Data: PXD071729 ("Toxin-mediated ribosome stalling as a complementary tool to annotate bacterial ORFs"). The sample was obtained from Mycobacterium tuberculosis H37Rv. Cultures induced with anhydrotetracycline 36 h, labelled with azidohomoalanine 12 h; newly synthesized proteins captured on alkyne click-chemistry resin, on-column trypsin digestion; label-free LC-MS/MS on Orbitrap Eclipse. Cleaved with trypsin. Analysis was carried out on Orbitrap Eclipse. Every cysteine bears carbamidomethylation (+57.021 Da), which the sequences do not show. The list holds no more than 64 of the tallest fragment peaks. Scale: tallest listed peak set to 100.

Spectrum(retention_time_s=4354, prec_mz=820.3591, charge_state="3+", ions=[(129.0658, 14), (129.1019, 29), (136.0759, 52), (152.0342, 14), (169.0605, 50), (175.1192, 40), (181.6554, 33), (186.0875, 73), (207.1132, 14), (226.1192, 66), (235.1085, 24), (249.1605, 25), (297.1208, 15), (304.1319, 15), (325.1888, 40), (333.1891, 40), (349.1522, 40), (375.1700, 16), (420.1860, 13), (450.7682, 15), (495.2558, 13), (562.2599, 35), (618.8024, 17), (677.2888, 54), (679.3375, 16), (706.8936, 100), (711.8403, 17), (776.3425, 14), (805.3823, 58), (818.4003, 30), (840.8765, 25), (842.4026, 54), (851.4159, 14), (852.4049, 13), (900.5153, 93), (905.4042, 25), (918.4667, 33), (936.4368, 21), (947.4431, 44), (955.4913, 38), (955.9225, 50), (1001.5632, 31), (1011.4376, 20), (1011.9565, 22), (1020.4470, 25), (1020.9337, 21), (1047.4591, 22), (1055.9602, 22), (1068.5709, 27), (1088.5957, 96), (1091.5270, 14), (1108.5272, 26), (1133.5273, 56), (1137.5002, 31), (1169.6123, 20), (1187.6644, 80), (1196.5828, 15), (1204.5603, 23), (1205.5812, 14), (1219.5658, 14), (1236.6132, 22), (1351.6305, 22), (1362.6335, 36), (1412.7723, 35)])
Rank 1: GQYAETEEEADQW(+3.99)LKDNDSAR (probable)
Modifications: oxidation to kynurenine on W13
Explained intensity: 42%
Residues whose order the peaks leave open: G1-Q2, N17-D18, S19-A20
Fragment assignments: b2 186.0875, y7 805.3823, y6 677.2888, imm. Y 136.0759, y16^2 955.9225, b2-17 169.0605, y1 175.1192, b3 349.1522, y3 333.1891, y5 562.2599, y8 918.4667, y19^2 1137.5002, y9 1108.5272, y15^2 905.4042, y14^2 840.8765, y17^2 1020.4470, internal YA 235.1085, y18^2 1055.9602, y11 1351.6305, y18-17^2 1047.4591, y10 1236.6132, y17-18^2 1011.4376, y12^2 711.8403, y10^2 618.8024, y9-17 1091.5270, internal YA-28 207.1132, y10-17 1219.5658, b4 420.1860